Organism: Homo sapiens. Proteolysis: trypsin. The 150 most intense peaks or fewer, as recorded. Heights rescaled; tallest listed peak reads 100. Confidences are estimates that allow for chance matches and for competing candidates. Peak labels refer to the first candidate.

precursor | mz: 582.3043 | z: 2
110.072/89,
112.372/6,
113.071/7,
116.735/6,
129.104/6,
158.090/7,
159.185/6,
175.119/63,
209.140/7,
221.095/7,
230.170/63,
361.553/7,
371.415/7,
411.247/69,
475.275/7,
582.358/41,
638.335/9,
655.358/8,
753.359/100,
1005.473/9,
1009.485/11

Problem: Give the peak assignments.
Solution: 110.072 is imm H | 158.090 is y1-NH3 | 175.119 is y1 | 230.170 is intact tag | 411.247 is y3 | 475.275 is b3 | 638.335 is b4 | 753.359 is b5

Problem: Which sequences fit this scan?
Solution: [+229.1629]-SSAYDHVR
Posterior probability: 95%
Alternative assignments: none

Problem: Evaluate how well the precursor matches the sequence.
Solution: Expected m/z 582.3040; deviation +0.6 ppm.

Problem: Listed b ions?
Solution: b3, b4 and b5.

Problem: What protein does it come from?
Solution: Mitogen-activated protein kinase 3 (MAPK3, P27361), residues 57 to 64.